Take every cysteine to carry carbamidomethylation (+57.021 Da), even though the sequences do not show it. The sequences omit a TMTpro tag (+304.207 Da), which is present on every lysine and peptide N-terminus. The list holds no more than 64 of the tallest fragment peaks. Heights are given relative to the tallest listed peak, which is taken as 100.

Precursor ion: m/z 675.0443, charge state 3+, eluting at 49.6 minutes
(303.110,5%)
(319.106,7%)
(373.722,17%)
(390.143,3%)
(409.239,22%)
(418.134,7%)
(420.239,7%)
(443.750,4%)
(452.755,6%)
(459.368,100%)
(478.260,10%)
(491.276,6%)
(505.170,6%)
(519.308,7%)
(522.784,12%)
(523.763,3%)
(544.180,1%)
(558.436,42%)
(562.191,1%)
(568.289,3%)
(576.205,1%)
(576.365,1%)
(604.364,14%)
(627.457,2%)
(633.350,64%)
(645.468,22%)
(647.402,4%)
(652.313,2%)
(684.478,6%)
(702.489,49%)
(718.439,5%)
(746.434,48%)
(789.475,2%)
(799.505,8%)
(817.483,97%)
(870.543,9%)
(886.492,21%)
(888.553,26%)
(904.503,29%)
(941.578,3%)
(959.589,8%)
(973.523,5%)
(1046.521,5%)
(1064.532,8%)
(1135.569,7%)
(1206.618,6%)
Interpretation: DVVQAYPEVRIVLMS
P(correct): 0.65
Also possible: another sequence or form (prob. 0.35)
Fragment matches:
- 817.483: b5
- 746.434: b4
- 519.308: b2
- 420.239: b1
- 1206.618: b8
- 718.439: y6
- 789.475: a5

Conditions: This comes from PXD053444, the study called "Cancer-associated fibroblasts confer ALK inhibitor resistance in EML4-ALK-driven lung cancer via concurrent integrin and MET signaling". Derived from Homo sapiens. The sample: run type: fraction series; extract: whole proteome (no phospho-enrichment); tmt channels: vehicle (DMSO) or ALK inhibitor (AL1), monoculture or coculture with fibroblasts, 4 replicates each; fraction: 12. Peptides were produced with trypsin as the protease. Instrument of acquisition: Q Exactive.